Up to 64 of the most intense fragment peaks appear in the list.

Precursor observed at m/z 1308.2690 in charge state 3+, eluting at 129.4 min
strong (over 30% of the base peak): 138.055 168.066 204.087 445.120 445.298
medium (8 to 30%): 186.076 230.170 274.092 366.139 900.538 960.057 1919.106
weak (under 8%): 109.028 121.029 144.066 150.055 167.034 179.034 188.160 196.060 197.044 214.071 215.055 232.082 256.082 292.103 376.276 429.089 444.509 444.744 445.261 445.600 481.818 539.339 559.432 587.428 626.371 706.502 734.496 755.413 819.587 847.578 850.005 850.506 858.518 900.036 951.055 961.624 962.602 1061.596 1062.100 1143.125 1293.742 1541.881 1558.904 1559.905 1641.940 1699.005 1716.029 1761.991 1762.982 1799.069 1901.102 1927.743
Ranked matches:
#1 [TMT6plex]-K[TMT6plex]FLN[Glycan:HexNAc4Hex5NeuAc2]ESYK[TMT6plex] picked at isotope +2, probability 0.90
Calculated monoisotopic mass: 3919.7951 Da
Share of listed intensity explained: 63%
Protein: Prostatic acid phosphatase (ACP3, P15309)
Position in protein: 91-98
Taxon: Homo sapiens
Observed mass: 3921.785 Da (M+2 peak)
Residues the ladder does not order: none
Peak assignments:
mz,ion
138.055,HexNAc fragment
144.066,HexNAc fragment
168.066,HexNAc-2H2O
186.076,HexNAc-H2O
204.087,HexNAc
230.170,cleaved tag
274.092,NeuAc-H2O
292.103,NeuAc
366.139,HexHexNAc
376.276,y1
539.339,y2
559.432,a1
587.428,b1
626.371,y3
706.502,a2
734.496,b2
755.413,y4
819.587,a3
847.578,b3
858.518,Y0++
960.057,Y1++
961.624,b4
1061.596,Y2++
1062.100,Y2++ iso1
1716.029,Y0
1919.106,Y1

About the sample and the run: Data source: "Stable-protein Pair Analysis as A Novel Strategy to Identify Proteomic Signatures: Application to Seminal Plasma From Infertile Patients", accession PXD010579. The sample comes from Homo sapiens. Proteolysis was carried out with trypsin. Spectra were recorded on LTQ Orbitrap Velos using HCD fragmentation.